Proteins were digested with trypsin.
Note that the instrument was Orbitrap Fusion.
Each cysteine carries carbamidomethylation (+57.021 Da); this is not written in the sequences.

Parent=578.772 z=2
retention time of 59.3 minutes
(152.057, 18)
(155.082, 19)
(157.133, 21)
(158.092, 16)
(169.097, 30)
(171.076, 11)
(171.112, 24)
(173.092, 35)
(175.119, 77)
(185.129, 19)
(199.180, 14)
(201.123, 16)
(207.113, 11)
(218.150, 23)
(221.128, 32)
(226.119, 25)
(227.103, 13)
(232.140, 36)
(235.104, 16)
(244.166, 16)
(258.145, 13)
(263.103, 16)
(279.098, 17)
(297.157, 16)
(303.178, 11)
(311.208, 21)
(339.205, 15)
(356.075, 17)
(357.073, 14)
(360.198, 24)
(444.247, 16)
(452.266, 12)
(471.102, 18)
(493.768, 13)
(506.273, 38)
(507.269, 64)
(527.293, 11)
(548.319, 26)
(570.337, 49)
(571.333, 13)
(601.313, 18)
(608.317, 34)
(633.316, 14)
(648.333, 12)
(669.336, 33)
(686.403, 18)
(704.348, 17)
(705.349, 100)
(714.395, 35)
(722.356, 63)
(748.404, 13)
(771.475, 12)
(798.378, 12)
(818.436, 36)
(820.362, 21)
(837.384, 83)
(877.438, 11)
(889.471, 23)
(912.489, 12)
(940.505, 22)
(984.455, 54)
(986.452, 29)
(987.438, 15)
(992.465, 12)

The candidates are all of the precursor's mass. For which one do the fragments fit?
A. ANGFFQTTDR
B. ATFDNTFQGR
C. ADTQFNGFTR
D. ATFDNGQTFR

Candidate B, ATFDNTFQGR. Count the b and y ions that match: 1 for A, 9 for B, 1 for C and 6 for D.

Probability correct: 0.99
Fragment assignments:
- 155.082: b2-18
- 158.092: y1-17
- 173.092: b2
- 175.119: y1
- 232.140: y2
- 360.198: y3
- 507.269: y4
- 608.317: y5
- 704.348: y6-18
- 722.356: y6
- 820.362: y7-17
- 837.384: y7
- 984.455: y8
Further peaks fit a co-eluting peptide: LGPALGSGEVTR [z=2] - b2 171.112, b4 339.205, y6 648.333, y7 705.349, y8 818.436, y9 889.471